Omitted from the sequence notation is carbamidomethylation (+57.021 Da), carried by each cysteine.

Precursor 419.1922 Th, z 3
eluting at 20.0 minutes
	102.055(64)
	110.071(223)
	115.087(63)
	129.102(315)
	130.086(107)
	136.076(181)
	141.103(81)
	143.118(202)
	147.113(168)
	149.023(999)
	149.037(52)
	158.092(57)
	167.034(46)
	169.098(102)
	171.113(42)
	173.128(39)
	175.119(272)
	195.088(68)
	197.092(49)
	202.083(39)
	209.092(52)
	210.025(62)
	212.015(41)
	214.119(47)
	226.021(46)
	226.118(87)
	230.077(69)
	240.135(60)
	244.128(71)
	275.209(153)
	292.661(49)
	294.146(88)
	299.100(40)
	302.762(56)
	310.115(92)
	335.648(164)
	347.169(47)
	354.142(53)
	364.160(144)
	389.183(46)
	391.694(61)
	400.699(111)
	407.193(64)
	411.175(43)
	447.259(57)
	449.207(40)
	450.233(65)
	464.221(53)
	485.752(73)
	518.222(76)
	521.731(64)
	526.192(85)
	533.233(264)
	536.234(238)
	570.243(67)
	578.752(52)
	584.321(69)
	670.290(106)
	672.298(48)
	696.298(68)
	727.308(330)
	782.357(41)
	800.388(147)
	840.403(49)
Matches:
* VNDSLGHDAGDR (firm, 99%)
Modified residues: none
Chemical formula: C49H78N18O21
Calculated monoisotopic mass: 1254.5589 Da
Precursor error: -3.3 ppm
Share of listed intensity explained: 31%
Backbone bonds with an ion: 9 of 11
Peak annotations: 110.071 immonium H, 158.092 y1-17, 175.119 y1, 197.092 b2-17, 214.119 b2, 310.115 int. GHD, 335.648 y6^2, 347.169 y3, 364.160 y7^2, 411.175 b8-17^2, 464.221 y9^2, 521.731 y10^2, 533.233 y5, 570.243 y11-17^2, 578.752 y11^2, 670.290 y6, 727.308 y7, 840.403 y8
Probable second peptide in the scan: DKYEPAAVSEHGDKK, charge 4, m/z 419.21; its peaks: 147.113 y1, 244.128 b2, 275.209 y2, 407.193 b3, 447.259 y4, 536.234 b4, 800.388 y7

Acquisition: The digest was prepared with trypsin.